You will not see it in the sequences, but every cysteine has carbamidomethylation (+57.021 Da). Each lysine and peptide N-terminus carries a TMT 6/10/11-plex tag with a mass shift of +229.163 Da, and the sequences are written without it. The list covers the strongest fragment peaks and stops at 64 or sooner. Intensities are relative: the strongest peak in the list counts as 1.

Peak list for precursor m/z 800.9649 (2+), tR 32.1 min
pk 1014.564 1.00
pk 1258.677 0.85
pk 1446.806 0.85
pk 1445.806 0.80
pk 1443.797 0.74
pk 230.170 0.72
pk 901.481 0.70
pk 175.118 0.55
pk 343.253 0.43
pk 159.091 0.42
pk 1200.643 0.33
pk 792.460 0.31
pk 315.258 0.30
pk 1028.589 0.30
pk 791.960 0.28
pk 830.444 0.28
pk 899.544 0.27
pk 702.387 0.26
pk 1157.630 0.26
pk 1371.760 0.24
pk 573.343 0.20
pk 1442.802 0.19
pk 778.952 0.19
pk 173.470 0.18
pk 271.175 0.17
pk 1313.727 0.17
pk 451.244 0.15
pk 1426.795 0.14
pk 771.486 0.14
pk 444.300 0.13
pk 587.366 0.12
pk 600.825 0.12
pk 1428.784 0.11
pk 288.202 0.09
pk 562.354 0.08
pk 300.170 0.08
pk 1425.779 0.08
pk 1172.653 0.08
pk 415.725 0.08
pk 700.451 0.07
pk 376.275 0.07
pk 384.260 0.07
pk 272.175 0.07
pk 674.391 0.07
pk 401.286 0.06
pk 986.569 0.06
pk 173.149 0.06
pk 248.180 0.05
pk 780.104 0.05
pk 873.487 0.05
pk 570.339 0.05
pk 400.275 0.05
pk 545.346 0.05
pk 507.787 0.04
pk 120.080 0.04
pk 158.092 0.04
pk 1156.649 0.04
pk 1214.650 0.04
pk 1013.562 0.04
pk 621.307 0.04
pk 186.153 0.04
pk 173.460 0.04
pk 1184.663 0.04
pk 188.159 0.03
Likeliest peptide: LTEEQALWIIR
Match probability: 99%
Competing matches: none close
PTMs: only the fixed ones
Chemical formula: C71[13C]4H122N17[15N]O20
Monoisotopic mass: 1599.9187 Da
Mass error: -2.2 ppm
Share of listed intensity explained: 66%
Bond coverage: 10 of 10
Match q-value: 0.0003
Species: Chaetomium thermophilum
Order not shown by the fragments: none
Peak annotations: y_1-17 158.092 | Imm-W 159.091 | y_1 175.118 | whole tag 230.170 | y_2-17 271.175 | internal-LW-28 272.175 | y_2 288.202 | internal-LW 300.170 | a_1 315.258 | b_1 343.253 | y_3-17 384.260 | y_3 401.286 | b_2 444.300 | a_3 545.346 | y_4-17 570.339 | b_3 573.343 | y_4 587.366 | a_4 674.391 | y_5 700.451 | b_4 702.387 | y_6 771.486 | parent-18^2+ 791.960 | parent-18^2+ 13C 792.460 | b_5 830.444 | a_6 873.487 | y_7 899.544 | b_6 901.481 | a_7 986.569 | b_7 1014.564 | y_8 1028.589 | y_9 1157.630 | a_8 1172.653 | b_8 1200.643 | y_10 1258.677 | b_9 1313.727

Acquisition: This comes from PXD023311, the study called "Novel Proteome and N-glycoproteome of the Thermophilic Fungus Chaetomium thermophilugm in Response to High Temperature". The sample originates from Thermochaetoides thermophila. Recorded for this sample: strain: CGMCC 3.17990; material: mycelium; medium: CCM medium; time: 3 days growth; temperature: 30, 50 and 55 °C mixed in one TMT set; fraction: 8. Protein digestion was performed with trypsin. Recorded with HCD fragmentation (instrument: Q Exactive Plus).